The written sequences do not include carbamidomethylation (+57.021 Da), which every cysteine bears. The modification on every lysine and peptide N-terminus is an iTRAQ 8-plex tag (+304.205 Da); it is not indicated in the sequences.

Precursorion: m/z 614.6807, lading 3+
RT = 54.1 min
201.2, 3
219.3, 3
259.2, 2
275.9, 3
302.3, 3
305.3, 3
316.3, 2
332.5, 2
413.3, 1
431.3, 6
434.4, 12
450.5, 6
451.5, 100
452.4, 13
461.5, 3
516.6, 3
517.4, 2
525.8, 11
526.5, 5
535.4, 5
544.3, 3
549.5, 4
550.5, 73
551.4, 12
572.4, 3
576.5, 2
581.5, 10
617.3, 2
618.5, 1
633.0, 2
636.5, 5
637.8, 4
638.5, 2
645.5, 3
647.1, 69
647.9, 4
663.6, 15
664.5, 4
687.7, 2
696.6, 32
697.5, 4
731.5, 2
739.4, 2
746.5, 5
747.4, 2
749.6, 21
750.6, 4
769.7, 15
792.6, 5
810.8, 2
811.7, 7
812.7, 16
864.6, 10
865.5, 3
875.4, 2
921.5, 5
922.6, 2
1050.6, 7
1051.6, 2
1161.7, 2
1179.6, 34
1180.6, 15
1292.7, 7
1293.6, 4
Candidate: ETTIDGEELVK
Conf.: 0.99
Error: -2.2 ppm
Intensity explained: 77%
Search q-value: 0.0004
Precursor neutral mass: 1841.020 Da
Order not fixed by the main ion series: E1-T2, G6-E7
Marked peaks: 451.5 y1 +K; 550.5 y2 +V; 275.9 y2^2+; 663.6 y3 +L; 792.6 y4 +E; 535.4 b2 +ET; 636.5 b3 +T; 749.6 b4 +I; 864.6 b5 +D; 1050.6 b7 +GE; 525.8 b7^2+; 1179.6 b8 +E; 1292.7 b9 +L; 647.1 b9^2+; 696.6 b10^2+ +V; 581.5 b8-H2O^2+; 434.4 b1 or y1-NH3; 452.4 y1 isotope; 551.4 y2 isotope; 664.5 y3 isotope; 750.6 b4 isotope; 865.5 b5 isotope; 1051.6 b7 isotope; 1180.6 b8 isotope; 1293.6 b9 isotope

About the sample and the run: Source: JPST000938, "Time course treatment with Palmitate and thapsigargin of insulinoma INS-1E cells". Source organism: Rattus rattus. Sample details: material: INS-1E insulinoma cells; strain: INS-1E. The protease used was trypsin. Fragmentation by CID; spectra measured on LTQ Orbitrap Velos. Low-resolution MS/MS; allow 0.5 m/z on fragment masses.